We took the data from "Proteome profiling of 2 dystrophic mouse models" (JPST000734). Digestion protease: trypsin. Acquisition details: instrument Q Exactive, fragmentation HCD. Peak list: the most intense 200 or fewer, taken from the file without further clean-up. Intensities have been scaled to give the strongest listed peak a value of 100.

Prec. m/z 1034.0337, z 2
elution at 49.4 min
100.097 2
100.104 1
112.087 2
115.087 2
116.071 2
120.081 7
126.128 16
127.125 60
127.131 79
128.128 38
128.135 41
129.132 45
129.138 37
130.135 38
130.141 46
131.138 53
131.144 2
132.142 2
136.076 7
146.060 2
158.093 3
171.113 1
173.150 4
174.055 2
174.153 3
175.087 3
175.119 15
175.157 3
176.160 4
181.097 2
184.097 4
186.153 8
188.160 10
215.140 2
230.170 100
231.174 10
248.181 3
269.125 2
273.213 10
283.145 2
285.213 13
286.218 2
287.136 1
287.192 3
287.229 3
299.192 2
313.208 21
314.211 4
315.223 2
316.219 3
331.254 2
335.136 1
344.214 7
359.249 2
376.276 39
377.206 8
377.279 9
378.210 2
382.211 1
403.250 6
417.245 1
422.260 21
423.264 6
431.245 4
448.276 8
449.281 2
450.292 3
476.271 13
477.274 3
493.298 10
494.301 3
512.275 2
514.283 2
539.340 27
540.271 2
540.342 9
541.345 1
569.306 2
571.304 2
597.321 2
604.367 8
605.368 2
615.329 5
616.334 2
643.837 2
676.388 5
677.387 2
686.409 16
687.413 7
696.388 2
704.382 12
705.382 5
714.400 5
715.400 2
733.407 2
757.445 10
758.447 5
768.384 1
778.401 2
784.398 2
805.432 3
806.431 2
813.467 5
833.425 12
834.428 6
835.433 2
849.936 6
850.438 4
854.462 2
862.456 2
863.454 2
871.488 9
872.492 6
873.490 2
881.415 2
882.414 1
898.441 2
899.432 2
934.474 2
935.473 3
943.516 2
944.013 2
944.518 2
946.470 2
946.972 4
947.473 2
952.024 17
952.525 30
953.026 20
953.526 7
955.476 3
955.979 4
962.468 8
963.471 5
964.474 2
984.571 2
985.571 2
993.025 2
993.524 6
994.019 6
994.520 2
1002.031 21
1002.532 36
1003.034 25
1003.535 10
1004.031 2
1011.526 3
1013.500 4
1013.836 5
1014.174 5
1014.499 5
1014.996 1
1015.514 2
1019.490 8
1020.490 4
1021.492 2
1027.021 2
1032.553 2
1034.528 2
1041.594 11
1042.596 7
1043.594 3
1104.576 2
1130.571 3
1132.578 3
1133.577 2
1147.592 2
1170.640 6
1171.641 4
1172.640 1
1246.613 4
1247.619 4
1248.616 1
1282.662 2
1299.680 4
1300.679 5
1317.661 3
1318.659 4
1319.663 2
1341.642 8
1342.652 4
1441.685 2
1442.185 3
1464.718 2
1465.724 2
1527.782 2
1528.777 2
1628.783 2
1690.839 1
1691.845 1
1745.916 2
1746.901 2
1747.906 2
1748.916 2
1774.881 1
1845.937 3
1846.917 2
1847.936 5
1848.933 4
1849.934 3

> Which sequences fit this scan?
[+229.1629]-M[+15.9949]YK[+100.0160]EEGLNAFYK[+229.1629]
P(correct): 0.90
Not ruled out: none in contention

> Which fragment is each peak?
376.276 -> y1; 539.340 -> y2; 686.409 -> y3; 757.445 -> y4; 871.488 -> y5; 984.571 -> y6; 1041.594 -> y7; 1170.640 -> y8; 1299.680 -> y9; 1527.782 -> y10; 377.206 -> b1; 540.271 -> b2; 768.384 -> b3; 359.249 -> y1-NH3; 854.462 -> y5-NH3; 1282.662 -> y9-NH3; 476.271 -> b2-CH4SO; 704.382 -> b3-CH4SO; 833.425 -> b4-CH4SO; 962.468 -> b5-CH4SO; 1019.490 -> b6-CH4SO; 1132.578 -> b7-CH4SO; 1246.613 -> b8-CH4SO; 1317.661 -> b9-CH4SO; 1464.718 -> b10-CH4SO; 512.275 -> a2; 1002.031 -> prec-CH4SO 2+; 120.081 -> immonium F; 136.076 -> immonium Y; 230.170 -> intact tag; 126.128 -> reporter ion; 127.125 -> reporter ion; 127.131 -> reporter ion; 128.128 -> reporter ion; 128.135 -> reporter ion; 129.132 -> reporter ion; 129.138 -> reporter ion; 130.135 -> reporter ion; 130.141 -> reporter ion; 131.138 -> reporter ion; 131.144 -> reporter ion; 132.142 -> reporter ion isotope; 231.174 -> intact tag isotope; 377.279 -> y1 isotope; 378.210 -> b1 isotope; 477.274 -> b2-CH4SO isotope; 540.342 -> y2 isotope; 541.345 -> y2 2nd isotope; 687.413 -> y3 isotope; 705.382 -> b3-CH4SO isotope; 758.447 -> y4 isotope; 834.428 -> b4-CH4SO isotope; 835.433 -> b4-CH4SO 2nd isotope; 872.492 -> y5 isotope; 873.490 -> y5 2nd isotope; 963.471 -> b5-CH4SO isotope; 964.474 -> b5-CH4SO 2nd isotope; 985.571 -> y6 isotope; 1002.532 -> prec-CH4SO 2+ isotope; 1003.034 -> prec-CH4SO 2+ 2nd isotope; 1003.535 -> prec-CH4SO 2+ 3rd isotope; 1020.490 -> b6-CH4SO isotope; 1021.492 -> b6-CH4SO 2nd isotope; 1042.596 -> y7 isotope; 1043.594 -> y7 2nd isotope; 1133.577 -> b7-CH4SO isotope; 1171.641 -> y8 isotope; 1172.640 -> y8 2nd isotope; 1247.619 -> b8-CH4SO isotope; 1248.616 -> b8-CH4SO 2nd isotope; 1300.679 -> y9 isotope; 1318.659 -> b9-CH4SO isotope; 1319.663 -> b9-CH4SO 2nd isotope; 1465.724 -> b10-CH4SO isotope; 1528.777 -> y10 isotope

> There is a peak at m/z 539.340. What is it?
Ion y2 is the peak at m/z 539.340: the last 2 residues (YK), charge 1+.

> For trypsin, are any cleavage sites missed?
No missed cleavages.